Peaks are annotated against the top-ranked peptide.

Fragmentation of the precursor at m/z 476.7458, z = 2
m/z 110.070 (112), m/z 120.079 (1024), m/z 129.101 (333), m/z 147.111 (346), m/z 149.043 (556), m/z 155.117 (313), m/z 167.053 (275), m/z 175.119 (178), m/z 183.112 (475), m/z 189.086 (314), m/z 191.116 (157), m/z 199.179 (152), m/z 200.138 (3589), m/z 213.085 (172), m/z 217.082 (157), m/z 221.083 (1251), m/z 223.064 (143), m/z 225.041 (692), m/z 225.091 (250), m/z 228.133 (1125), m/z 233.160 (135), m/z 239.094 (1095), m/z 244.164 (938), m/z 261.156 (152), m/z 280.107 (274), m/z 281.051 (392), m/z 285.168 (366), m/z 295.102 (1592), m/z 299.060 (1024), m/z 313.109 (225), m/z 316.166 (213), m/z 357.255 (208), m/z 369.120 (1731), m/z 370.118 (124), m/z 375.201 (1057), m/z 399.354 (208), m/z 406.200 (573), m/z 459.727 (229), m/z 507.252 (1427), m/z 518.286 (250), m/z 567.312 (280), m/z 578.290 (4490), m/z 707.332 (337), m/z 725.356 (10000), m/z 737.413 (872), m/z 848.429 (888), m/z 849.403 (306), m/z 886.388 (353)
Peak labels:
y1 +R: 175.119
y4 +GSS: 406.200
y5 +T: 507.252
y6 +A: 578.290
y7 +F: 725.356
b2 +NL: 228.133
b3 +F: 375.201
a2: 200.138
F immonium: 120.079
Rank 1: NLFATGSSR
Match confidence: 0.99
Molecular formula: C40H65N13O14
Theoretical neutral mass: 951.4774 Da
Precursor error: -0.4 ppm
Matched intensity: 57%
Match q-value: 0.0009
Protein match: mitogen-activated protein kinase kinase (Mkk4, Q7KPX5)
Location: 7-15
Precursor neutral mass: 951.477 Da
Residues the ladder does not order: N1-L2, G6-S8

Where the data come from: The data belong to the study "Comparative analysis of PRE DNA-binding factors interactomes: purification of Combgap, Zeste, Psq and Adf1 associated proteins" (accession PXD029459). Species of origin: Drosophila melanogaster. Sample conditions: strain: S2 cells; material: nuclear extract; extract: immunoprecipitation eluate. Protein cleavage by trypsin. Acquisition was done on Orbitrap Fusion Lumos.